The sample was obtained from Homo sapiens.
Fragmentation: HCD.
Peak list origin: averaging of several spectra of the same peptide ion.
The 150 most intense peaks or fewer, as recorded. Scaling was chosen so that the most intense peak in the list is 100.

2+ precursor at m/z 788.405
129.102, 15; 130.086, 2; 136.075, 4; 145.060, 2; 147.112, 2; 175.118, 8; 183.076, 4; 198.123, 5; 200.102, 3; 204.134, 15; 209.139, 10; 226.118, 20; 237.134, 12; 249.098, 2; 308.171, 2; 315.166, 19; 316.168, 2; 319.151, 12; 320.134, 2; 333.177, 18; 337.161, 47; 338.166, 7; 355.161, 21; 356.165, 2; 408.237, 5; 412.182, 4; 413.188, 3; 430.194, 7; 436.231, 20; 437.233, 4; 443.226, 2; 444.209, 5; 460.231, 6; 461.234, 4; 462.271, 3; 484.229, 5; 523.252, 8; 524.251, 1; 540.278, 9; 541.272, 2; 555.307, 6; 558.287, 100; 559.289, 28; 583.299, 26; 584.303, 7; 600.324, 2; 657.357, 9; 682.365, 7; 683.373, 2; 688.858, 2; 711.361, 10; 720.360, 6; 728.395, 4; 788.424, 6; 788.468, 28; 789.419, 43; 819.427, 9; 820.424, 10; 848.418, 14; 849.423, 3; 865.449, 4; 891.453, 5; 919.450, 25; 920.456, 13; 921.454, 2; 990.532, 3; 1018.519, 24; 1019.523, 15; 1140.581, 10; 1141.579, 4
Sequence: AQHVFQHAVPQEGK
ID confidence: almost certain
PTMs: none
Monoisotopic mass: 1574.7954 Da
Matched intensity: 81%
Protein match: Bleomycin hydrolase (BLMH, Q13867)
Protein positions: 49-62
Order taken from the database: A1-Q2, P10-Q11
Fragment annotation: {"558.287": "y5", "337.161": "b3", "559.289": "y5 13C", "583.299": "b5", "919.450": "b8", "1018.519": "b9", "355.161": "int. PQE", "436.231": "b4", "226.118": "int. PQ", "315.166": "y3-18", "333.177": "y3", "204.134": "y2", "1019.523": "b9 13C", "129.102": "y1-18", "848.418": "b7", "920.456": "b8 13C", "319.151": "b3-18", "237.134": "int. HV", "820.424": "a7", "1140.581": "y10", "711.361": "b6", "209.139": "int. HV-28", "657.357": "y6", "540.278": "y5-18", "584.303": "b5 13C", "338.166": "b3 13C", "460.231": "b8^2+", "555.307": "a5", "891.453": "a8", "198.123": "int. PQ-28", "444.209": "y4-17", "408.237": "a4", "484.229": "int. FQHA", "865.449": "y8", "728.395": "y7", "412.182": "int. PQEG", "183.076": "b2-17", "1141.579": "y10 13C", "437.233": "b4 13C", "990.532": "a9", "200.102": "b2", "849.423": "b7 13C", "413.188": "int. FQH", "443.226": "y4-18", "147.112": "y1", "130.086": "y1-17", "308.171": "int. HAV", "320.134": "b3-17", "356.165": "int. PQE 13C", "683.373": "a6", "921.454": "b8 13C2", "688.858": "y12^2+", "316.168": "y3-18 13C"}